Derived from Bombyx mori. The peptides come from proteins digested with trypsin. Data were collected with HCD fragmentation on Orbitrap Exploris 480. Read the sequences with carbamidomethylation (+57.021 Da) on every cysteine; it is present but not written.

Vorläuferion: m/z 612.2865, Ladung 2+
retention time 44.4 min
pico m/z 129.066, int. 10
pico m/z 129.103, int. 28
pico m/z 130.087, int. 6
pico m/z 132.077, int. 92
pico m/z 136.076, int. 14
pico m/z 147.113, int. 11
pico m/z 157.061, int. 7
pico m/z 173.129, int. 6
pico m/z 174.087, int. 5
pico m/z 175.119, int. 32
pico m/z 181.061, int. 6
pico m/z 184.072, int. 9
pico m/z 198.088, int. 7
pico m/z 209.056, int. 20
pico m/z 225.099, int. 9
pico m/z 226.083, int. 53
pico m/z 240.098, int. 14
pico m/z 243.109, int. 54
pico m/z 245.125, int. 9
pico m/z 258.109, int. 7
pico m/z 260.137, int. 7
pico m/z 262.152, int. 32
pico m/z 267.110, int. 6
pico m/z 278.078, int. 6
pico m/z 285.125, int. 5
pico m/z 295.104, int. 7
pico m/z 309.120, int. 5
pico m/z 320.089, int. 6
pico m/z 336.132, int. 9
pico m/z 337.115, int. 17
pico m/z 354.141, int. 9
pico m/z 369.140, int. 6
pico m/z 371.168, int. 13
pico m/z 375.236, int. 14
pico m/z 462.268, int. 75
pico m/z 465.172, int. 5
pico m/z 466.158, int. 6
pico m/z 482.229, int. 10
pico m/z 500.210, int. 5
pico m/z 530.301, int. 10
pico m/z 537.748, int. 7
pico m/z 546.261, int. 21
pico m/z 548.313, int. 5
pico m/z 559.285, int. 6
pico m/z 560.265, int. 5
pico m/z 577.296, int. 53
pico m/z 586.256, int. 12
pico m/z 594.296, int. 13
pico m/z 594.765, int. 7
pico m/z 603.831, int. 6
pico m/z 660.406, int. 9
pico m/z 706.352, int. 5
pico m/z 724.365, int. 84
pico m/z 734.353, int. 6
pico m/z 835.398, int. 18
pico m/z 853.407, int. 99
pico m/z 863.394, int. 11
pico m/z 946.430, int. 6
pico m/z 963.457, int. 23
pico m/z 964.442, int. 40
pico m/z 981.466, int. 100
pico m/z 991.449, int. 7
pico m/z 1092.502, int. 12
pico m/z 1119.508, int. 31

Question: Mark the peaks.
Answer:
175.119: y1 +R
262.152: y2 +S
375.236: y3 +I
462.268: y4 +S
577.296: y5 +D
724.365: y6 +F
853.407: y7 +E
981.466: y8 +Q
243.109: b2 +NQ
371.168: b3 +Q
500.210: b4 +E
245.125: y2-NH3
559.285: y5-H2O
560.265: y5-NH3
706.352: y6-H2O
835.398: y7-H2O
963.457: y8-H2O
964.442: y8-NH3
482.229: y8-H2O 2+
1092.502: y9-NH3
546.261: y9-H2O 2+
225.099: b2-H2O
226.083: b2-NH3
354.141: b3-NH3
240.098: int(QE-H2O)
258.109: int(QE)

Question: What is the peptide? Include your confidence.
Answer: NQQEFDSISR
Confidence in the match: 0.99